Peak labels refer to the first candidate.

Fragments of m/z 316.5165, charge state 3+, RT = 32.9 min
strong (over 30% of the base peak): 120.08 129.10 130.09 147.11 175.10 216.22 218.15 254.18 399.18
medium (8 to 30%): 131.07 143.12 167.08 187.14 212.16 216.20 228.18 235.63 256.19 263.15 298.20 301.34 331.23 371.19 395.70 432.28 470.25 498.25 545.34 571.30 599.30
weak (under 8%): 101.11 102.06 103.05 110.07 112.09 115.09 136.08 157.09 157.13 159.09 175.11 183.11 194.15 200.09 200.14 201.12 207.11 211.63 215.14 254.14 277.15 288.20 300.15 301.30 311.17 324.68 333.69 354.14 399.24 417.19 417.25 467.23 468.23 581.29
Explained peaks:
147.11 y1+ +K
218.15 y2+ +A
331.23 y3+ +L
432.28 y4+ +T
417.19 b3+ +EMR
129.10 y1-H2O+
130.09 y1-NH3+
200.14 y2-H2O+
201.12 y2-NH3+
399.18 b3-H2O+
200.09 b3-H2O++
498.25 b4-H2O+
599.30 b5-H2O+
300.15 b5-H2O++
102.06 a1+
101.11 imm. K
112.09 imm. R-NH3
Candidates, best first:
  EMRVTLAK, 0.99
Explained intensity: 39% | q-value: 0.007 | Species: Mus musculus | Order taken from the database: E1-R3

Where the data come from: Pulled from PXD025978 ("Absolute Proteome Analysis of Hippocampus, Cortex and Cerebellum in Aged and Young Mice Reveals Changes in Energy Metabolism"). The analysed material came from Mus musculus. Sample conditions: strain: C57BL/10J; extract: SDS lysate, MED FASP LysC and trypsin digest. Proteins were digested with trypsin. The peptide ions were fragmented by HCD; the mass spectrometer was Q Exactive HF.